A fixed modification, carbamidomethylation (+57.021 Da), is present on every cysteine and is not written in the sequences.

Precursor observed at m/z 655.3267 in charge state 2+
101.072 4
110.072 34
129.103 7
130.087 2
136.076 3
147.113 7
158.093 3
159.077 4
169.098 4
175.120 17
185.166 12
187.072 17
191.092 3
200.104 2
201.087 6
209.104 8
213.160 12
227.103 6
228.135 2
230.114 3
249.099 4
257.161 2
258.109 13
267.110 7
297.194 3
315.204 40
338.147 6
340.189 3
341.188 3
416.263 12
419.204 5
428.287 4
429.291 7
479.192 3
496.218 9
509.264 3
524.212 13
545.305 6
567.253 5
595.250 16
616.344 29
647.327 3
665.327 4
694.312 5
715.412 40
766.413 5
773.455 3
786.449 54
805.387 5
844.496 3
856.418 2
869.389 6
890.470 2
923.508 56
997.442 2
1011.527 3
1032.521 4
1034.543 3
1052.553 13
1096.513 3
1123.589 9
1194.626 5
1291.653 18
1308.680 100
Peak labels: 175.120 y1 +R; 416.263 y4 +AAV; 545.305 y5 +E; 616.344 y6 +A; 715.412 y7 +V; 786.449 y8 +A; 923.508 y9 +H; 1052.553 y10 +E; 1123.589 y11 +A; 1194.626 y12 +A; 187.072 b2 +DA; 258.109 b3 +A; 524.212 b5 +EH; 595.250 b6 +A; 694.312 b7 +V; 158.093 y1-17; 257.161 y2-17; 1034.543 y10-18; 159.077 a2; 230.114 a3; 496.218 a5; 567.253 a6; 201.087 internal AE; 209.104 internal HA; 249.099 internal EH-18; 267.110 internal EH; 338.147 internal AEH; 110.072 imm(H)
Candidate: DAAEHAVAEAAVR, 99%
Chemical formula: C54H88N18O20
Theoretical neutral mass: 1308.6422 Da
Share of listed intensity explained: 57%
Bond coverage: 10 of 12
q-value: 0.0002
Precursor neutral mass: 1308.639 Da

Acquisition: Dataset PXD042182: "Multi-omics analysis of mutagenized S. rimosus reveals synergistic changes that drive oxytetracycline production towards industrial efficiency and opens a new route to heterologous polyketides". Biological source: Streptomyces rimosus subsp. rimosus. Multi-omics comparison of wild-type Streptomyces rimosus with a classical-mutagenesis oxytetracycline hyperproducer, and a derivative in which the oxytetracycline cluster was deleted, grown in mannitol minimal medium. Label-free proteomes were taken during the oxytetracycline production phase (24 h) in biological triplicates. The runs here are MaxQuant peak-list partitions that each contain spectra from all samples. The protein sample was treated with trypsin for digestion. Instrument: Q Exactive HF. These are deconvoluted peaks, so an ion of higher charge, the precursor included, can appear at its 1+ m/z.